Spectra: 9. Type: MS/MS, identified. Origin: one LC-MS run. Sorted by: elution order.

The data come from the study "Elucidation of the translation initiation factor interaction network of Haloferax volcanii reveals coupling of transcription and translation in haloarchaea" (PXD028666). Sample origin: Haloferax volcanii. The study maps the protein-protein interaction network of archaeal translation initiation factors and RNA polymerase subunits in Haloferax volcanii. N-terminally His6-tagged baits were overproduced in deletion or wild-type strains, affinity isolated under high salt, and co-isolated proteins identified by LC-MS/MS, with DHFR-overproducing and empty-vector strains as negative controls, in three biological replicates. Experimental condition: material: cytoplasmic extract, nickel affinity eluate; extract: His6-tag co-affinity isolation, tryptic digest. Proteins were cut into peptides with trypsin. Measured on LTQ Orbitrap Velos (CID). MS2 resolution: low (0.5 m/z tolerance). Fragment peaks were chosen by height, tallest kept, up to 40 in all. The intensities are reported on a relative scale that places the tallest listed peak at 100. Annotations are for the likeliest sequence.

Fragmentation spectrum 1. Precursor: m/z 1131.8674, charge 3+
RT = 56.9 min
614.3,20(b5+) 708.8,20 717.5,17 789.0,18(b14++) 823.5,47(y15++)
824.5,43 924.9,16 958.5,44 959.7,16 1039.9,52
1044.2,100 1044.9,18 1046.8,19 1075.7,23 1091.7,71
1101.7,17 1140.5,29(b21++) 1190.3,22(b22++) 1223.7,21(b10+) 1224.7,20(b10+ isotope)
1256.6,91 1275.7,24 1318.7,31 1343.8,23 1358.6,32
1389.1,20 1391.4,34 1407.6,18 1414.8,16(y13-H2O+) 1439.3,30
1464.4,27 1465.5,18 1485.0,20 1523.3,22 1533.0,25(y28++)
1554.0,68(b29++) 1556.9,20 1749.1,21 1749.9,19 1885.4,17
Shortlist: {"TVEM(ox)HHEEVDQAGPGDNVGFNVRGVGKDDIR": 0.90}
Bonds covered: 8 of 30
Measured neutral mass: 3392.580 Da
Order taken from the database: T1-E3, M4-H5, H6-D10, Q11-P14, G15-D16, N17-N21, R23-D29, I30-R31

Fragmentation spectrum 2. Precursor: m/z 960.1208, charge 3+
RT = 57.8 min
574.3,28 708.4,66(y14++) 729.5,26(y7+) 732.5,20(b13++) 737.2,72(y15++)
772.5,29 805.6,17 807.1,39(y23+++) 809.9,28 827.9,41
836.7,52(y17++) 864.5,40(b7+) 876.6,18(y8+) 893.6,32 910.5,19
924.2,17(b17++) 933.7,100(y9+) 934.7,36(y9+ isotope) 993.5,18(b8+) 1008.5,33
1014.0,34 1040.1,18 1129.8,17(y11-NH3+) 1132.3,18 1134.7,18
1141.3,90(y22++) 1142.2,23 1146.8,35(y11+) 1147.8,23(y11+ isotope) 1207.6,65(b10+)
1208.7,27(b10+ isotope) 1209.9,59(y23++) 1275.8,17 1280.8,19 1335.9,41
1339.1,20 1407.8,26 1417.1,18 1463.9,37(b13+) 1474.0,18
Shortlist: {"TVEMHHEEVDQAGPGDNVGFNVRGVGK": 0.99}
Bonds covered: 12 of 26
Measured neutral mass: 2877.341 Da
Order taken from the database: T1-M4, H6-E7, V9-D10, Q11-A12, P14-D16, N21-K27

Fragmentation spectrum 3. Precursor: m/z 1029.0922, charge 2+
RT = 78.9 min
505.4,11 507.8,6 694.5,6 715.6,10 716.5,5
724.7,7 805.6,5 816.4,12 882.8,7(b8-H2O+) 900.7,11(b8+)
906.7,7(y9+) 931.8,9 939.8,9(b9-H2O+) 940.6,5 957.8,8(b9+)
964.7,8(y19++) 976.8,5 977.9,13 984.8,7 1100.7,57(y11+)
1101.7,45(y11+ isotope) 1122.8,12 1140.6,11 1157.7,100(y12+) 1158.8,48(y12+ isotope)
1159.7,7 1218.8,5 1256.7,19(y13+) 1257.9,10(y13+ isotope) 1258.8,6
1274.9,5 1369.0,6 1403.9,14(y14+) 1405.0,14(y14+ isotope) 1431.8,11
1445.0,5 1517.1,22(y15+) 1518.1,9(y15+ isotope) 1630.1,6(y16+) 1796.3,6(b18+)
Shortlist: {"EIGKILFVGPPGTGKTTVSR": 0.90}
Bonds covered: 9 of 19
Measured neutral mass: 2056.170 Da
Order taken from the database: I2-K4, G12-V18, S19-R20

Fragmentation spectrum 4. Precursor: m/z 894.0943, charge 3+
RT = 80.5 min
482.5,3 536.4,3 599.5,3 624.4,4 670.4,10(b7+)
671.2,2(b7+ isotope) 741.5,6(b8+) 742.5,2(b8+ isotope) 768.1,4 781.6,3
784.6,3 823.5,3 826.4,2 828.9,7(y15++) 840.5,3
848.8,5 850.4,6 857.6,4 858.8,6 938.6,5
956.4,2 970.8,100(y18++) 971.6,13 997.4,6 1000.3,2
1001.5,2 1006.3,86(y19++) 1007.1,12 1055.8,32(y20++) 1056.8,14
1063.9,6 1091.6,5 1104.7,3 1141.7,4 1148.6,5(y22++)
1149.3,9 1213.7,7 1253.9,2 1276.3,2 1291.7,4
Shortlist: {"ALAEDAVAPADVPGYDRAAM(ox)DGYAVR": 0.90}
Bonds covered: 5 of 25
Measured neutral mass: 2679.261 Da
Order taken from the database: A1-E4, D5-A6, P9-D11, V12-R26

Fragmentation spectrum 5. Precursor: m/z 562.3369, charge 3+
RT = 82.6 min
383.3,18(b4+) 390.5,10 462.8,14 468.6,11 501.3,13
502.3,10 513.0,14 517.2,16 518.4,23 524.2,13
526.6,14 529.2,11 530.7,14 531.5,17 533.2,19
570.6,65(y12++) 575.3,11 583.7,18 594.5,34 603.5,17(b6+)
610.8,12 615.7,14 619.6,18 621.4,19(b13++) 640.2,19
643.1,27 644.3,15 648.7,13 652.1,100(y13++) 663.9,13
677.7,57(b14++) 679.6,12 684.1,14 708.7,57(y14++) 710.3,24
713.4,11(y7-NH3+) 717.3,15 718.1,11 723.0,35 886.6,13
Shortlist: {"GVLLYGPPGTGKTLIAK": 0.90}
Bonds covered: 6 of 16
From protein: CDC48 family AAA ATPase (FQA18_03900, A0A558GDU7)
Position in protein: 498-514
Measured neutral mass: 1683.989 Da
Order taken from the database: G1-L3, P7-T13, I15-K17

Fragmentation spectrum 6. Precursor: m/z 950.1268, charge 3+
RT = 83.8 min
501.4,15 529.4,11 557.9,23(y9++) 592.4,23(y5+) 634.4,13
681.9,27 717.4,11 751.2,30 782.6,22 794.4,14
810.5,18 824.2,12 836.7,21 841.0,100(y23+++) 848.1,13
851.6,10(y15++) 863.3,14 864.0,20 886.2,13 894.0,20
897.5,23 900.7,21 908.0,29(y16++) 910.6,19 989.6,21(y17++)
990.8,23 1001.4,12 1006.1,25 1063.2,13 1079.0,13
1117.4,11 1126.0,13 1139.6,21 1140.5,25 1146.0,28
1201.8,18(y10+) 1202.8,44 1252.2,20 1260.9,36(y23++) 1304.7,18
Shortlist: {"QLSPDSGSVYLDGKSISEYDDKAFAR": 0.90}
Bonds covered: 7 of 25
Measured neutral mass: 2847.359 Da
Order taken from the database: Q1-S3, P4-V9, D12-I16, E18-D21, K22-R26

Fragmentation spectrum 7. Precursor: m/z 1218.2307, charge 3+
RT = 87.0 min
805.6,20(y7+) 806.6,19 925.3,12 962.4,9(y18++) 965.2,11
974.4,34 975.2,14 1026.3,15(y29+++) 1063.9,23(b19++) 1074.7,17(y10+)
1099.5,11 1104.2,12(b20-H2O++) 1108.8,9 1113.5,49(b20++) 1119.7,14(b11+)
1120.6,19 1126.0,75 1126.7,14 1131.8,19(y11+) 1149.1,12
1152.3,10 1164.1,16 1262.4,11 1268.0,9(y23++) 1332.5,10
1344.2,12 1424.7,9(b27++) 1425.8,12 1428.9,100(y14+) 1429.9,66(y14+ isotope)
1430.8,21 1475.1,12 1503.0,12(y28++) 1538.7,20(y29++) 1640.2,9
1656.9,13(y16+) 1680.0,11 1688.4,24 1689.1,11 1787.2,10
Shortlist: {"FMPSDAGGEVKTIEMHHEEVPEAGPGDNVGFNVR": 0.90}
Bonds covered: 10 of 33
From protein: Elongation factor 1-alpha (tef1a2, D4GWR0)
Position in protein: 258-291
Measured neutral mass: 3651.670 Da
Order taken from the database: F1-D5, G7-K11, T12-H16, H17-E18, P21-A23, P25-D27, N28-R34

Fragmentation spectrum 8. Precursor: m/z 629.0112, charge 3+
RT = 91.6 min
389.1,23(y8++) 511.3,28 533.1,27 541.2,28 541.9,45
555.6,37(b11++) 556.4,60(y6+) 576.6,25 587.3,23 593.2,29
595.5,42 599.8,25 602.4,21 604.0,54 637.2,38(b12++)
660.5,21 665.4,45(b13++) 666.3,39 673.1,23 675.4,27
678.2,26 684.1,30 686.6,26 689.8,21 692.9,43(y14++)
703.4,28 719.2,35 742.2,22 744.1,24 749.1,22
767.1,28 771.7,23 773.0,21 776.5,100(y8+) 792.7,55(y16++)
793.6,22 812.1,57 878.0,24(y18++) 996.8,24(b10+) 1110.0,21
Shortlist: {"MGIEAPKGVLLYGPPGTGK": 0.90}
Bonds covered: 7 of 18
From protein: CDC48 family AAA ATPase (FQA18_03900, A0A558GDU7)
Position in protein: 491-509
Measured neutral mass: 1884.012 Da
Order taken from the database: G2-I3, E4-A5, P6-L10, P14-K19

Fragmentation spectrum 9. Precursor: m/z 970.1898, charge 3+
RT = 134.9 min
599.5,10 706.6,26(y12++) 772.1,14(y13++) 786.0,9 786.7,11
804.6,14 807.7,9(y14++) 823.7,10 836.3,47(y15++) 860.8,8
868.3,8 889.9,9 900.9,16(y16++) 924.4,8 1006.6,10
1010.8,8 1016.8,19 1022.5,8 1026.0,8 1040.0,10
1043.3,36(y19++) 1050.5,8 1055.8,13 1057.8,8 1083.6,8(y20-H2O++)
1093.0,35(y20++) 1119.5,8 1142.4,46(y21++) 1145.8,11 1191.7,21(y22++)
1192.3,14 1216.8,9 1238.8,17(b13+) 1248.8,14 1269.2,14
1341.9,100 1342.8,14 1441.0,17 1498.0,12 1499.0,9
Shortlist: {"AVDGALVVVDAVEGAMPQTETVLRQALR": 0.90}
Bonds covered: 9 of 27
From protein: Elongation factor 2 (fusA, A0A558GC71)
Position in protein: 111-138
Measured neutral mass: 2907.548 Da
Order taken from the database: A1-L6, D10-V12, P17-R28